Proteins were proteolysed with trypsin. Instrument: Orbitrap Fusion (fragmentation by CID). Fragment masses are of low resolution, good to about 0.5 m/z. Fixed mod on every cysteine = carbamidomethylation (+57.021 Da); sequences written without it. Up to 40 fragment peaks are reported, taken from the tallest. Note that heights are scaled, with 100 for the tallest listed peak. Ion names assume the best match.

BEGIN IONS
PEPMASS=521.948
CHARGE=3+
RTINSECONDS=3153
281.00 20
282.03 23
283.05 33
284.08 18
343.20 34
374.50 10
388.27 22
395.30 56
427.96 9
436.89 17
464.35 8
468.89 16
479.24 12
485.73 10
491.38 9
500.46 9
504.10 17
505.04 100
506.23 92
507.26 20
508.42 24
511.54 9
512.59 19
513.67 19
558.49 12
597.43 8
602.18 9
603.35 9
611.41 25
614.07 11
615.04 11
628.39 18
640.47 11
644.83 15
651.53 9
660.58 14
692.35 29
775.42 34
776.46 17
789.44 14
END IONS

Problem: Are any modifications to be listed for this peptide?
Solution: No, nothing to report.

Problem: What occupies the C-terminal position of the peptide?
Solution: Arginine, written R.

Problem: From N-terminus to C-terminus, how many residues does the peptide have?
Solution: 12 residues in total.

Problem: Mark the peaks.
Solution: y3 +PAR (343.20), y5 +WY (692.35), y6 +P (789.44), y6++ (395.30), y7++ +F (468.89), y10++ +DLD (640.47), b5 (628.39), b6 +F (775.42), b6++ (388.27), b7++ +P (436.89), b9++ or b5-NH3 (611.41), b6 iso1 (776.46)

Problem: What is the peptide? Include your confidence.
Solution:
  KRDLDFPWYPAR [99%]

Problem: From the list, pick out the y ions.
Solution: y3, y5, y6, y7 and y10.

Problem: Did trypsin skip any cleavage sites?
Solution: 2, C-terminal to K1 and R2.